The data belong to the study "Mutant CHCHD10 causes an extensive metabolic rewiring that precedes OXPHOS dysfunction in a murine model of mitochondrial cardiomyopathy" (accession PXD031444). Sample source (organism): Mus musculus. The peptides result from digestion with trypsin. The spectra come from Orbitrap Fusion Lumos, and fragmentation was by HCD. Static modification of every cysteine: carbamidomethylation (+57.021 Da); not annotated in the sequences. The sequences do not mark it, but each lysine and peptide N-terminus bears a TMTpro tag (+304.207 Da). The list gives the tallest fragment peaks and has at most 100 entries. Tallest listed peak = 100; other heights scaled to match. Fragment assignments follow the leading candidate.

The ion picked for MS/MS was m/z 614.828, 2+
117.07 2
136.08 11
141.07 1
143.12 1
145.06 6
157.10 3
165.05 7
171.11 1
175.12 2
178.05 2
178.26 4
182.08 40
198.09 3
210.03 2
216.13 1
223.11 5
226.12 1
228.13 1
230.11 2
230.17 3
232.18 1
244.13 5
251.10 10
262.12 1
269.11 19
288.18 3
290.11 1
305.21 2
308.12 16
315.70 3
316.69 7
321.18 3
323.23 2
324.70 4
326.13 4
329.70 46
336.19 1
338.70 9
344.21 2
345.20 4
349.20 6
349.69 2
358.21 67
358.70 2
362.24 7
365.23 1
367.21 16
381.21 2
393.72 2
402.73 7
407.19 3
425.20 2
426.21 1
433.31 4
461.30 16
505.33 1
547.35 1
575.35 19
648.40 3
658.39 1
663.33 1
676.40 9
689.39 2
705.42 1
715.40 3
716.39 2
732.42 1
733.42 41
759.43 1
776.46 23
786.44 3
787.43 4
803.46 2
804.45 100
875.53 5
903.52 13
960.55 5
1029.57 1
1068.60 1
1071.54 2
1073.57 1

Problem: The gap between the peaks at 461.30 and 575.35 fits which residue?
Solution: The two peaks differ by 114.05; this matches asparagine (N), residue mass 114.04.

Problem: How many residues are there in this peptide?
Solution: It has 10 residues.

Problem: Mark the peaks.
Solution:
* 182.08 = y1
* 269.11 = y2
* 326.13 = y3
* 425.20 = y4
* 362.24 = b1
* 461.30 = b2
* 575.35 = b3
* 676.40 = b4
* 733.42 = b5
* 804.45 = b6
* 903.52 = b7
* 960.55 = b8
* 251.10 = y2-18
* 308.12 = y3-18
* 407.19 = y4-18
* 658.39 = b4-18
* 715.40 = b5-18
* 716.39 = b5-17
* 786.44 = b6-18
* 787.43 = b6-17
* 1029.57 = b9-18
* 433.31 = a2
* 547.35 = a3
* 648.40 = a4
* 705.42 = a5
* 776.46 = a6
* 875.53 = a7
* 117.07 = int GS-28
* 143.12 = int AV-28
* 145.06 = int GS
* 157.10 = int VG
* 171.11 = int AV
* 226.12 = int VGS-18
* 228.13 = int GAV
* 230.11 = int TGA
* 244.13 = int VGS
* 136.08 = imm Y
* 305.21 = whole tag

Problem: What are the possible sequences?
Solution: GVNTGAVGSY
Confidence in the match: very high

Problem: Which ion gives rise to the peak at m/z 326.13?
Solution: Peak at m/z 326.13, assigned y3: the last 3 residues (GSY), charge 1+.

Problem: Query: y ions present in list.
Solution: y1, y2, y3 and y4.

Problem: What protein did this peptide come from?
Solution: Cysteine-rich protein 2 (Crip2, Q9DCT8), residues 187 to 196.